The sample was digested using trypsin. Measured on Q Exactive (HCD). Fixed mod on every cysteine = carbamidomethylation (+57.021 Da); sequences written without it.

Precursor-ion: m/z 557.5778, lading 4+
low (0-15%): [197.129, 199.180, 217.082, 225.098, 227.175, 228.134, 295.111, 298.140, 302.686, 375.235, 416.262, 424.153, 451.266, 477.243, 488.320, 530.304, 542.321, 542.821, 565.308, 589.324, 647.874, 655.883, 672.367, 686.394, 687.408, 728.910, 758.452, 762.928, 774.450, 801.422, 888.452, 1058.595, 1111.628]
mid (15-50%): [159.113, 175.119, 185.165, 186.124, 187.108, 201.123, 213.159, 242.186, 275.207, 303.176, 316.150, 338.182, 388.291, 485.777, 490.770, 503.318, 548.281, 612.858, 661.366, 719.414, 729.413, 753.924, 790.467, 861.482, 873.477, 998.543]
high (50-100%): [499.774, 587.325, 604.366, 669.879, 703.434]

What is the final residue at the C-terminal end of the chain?
Lysine, i.e. K.

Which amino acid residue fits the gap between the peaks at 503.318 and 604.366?
Difference 101.048, in line with threonine (T) (residue mass 101.048).

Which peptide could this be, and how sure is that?
KGYQALLSHILNVSVTDLKK, almost certain, 99%

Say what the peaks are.
604.366 → y5
669.879 → b12++
499.774 → b9++
703.434 → y6
612.858 → b11++
790.467 → y7
275.207 → y2
388.291 → y3
661.366 → b6
753.924 → b14-H2O++
719.414 → b13++
861.482 → b8
503.318 → y4
548.281 → b5
159.113 → int(VS-CO)
242.186 → int(LK)
490.770 → b9-H2O++
998.543 → b9
201.123 → int(LS)
187.108 → int(VS)
338.182 → int(LSH)
316.150 → int(VTD)
186.124 → b2
774.450 → b7
302.686 → y5++
217.082 → int(TD)
228.134 → int(LN)
199.180 → int(LL-CO)
762.928 → b14++
298.140 → int(VTD-H2O)
227.175 → int(LL)
451.266 → int(LLSH)
477.243 → b4
225.098 → int(SH)
1111.628 → b10

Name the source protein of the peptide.
Arginine--tRNA ligase (argS, C7GC78), residues 237 to 256.

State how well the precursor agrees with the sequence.
The expected m/z is 557.5757, making the error +3.8 ppm.

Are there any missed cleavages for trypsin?
The count is 2, after K1 and K19.

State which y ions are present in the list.
y2, y3, y4, y5, y6 and y7.